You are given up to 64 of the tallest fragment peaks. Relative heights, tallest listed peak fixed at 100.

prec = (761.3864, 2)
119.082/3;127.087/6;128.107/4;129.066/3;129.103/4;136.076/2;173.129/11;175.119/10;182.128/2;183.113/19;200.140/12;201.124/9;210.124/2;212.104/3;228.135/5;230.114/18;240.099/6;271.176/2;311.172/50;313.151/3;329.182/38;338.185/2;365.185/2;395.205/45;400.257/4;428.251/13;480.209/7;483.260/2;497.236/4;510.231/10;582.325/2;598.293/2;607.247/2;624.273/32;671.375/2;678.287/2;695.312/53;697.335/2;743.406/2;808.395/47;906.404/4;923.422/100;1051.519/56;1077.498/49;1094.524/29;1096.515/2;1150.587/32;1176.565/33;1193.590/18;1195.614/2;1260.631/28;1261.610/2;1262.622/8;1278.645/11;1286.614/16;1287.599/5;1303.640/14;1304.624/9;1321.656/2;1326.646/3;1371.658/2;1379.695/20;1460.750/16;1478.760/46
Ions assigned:
y1+ +R	175.12
y2+ +Y	338.19
y3+ +G	395.21
y4+ +D	510.23
y5+ +N	624.27
y6+ +A	695.31
y7+ +L	808.40
y8+ +D	923.42
y9+ +K[Carbamyl]	1094.52
y10+ +V	1193.59
y11+ +Q	1321.66
b2+ +VT	201.12
b3+ +Q	329.18
b4+ +V	428.25
y5-NH3+	607.25
y6-NH3+	678.29
y8-NH3+	906.40
y9-NH3+	1077.50
y10-NH3+	1176.57
y11-H2O+	1303.64
y11-NH3+	1304.62
b2-H2O+	183.11
b3-H2O+	311.17
b5-NH3+	582.33
a2+	173.13
a4+	400.26
int(QV-CO)	200.14
int(TQ-H2O)	212.10
int(QV)	228.14
int(TQ)	230.11
int(VK[Carbamyl])	271.18
imm(Y)	136.08
Interpretation: VTQVK[Carbamyl]DLANDGYR
Reliability: fairly confident, 90%
Other possibilities: nothing close
Share of listed intensity explained: 68%
Backbone bonds with an ion: 11 of 12
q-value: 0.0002
Protein: Large ribosomal subunit protein uL3 (rplC, A0A144UPU7)
Position in protein: 34-46
Taxon: Enterobacter cloacae
Measured neutral mass: 1520.758 Da

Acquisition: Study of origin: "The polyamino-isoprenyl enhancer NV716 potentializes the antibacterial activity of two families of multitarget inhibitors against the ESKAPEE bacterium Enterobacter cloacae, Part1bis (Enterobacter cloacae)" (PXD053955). Taxon: Enterobacter cloacae. Cells treated overnight with probe plus NV716 were bead-lysed, clicked to desthiobiotin-PEG3-azide and enriched on streptavidin. Proteins ran briefly into a NuPAGE gel and were trypsin digested. LC-MS/MS ran on a Q Exactive Plus with HCD, label-free quantification. Conditions of this sample: strain: ATCC 23355; material: cell lysate; extract: streptavidin enrichment of click-labelled proteins. Proteins were cut into peptides with trypsin. The instrument was Q Exactive Plus. Peaks come from MaxQuant's processed lists, in which most multiply charged fragments are given as 1+.